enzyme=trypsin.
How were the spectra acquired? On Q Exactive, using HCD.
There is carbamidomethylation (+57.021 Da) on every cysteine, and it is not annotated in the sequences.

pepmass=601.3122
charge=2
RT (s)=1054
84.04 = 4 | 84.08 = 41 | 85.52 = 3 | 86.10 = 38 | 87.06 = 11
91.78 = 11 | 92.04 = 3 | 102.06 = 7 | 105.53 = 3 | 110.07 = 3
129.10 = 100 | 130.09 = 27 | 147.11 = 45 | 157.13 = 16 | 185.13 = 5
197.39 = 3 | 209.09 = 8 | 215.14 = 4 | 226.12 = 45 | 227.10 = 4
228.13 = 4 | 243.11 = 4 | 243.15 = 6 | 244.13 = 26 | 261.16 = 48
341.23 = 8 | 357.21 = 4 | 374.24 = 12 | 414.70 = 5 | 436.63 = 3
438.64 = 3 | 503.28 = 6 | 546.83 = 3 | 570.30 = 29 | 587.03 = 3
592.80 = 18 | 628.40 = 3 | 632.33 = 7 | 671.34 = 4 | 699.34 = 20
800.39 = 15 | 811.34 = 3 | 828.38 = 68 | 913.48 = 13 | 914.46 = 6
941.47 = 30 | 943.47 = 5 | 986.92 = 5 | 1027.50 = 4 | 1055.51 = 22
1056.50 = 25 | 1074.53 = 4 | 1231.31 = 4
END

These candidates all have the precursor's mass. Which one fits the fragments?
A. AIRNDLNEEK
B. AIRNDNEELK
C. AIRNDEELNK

Answer: C
b and y ions with a match: 6 for A, 6 for B and 13 for C.

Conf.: 0.99
Annotated peaks:
147.11: y1+
261.16: y2+
374.24: y3+
503.28: y4+
632.33: y5+
185.13: b2+
341.23: b3+
570.30: b5+
699.34: b6+
828.38: b7+
414.70: b7++
941.47: b8+
1055.51: b9+
129.10: y1-H2O+
130.09: y1-NH3+
243.15: y2-H2O+
244.13: y2-NH3+
357.21: y3-NH3+
157.13: a2+
800.39: a7+
913.48: a8+
592.80: prec-NH3++
228.13: LN internal
84.04: E-H2O immonium
84.08: K-NH3 immonium
86.10: L/I immonium
87.06: N immonium
102.06: E immonium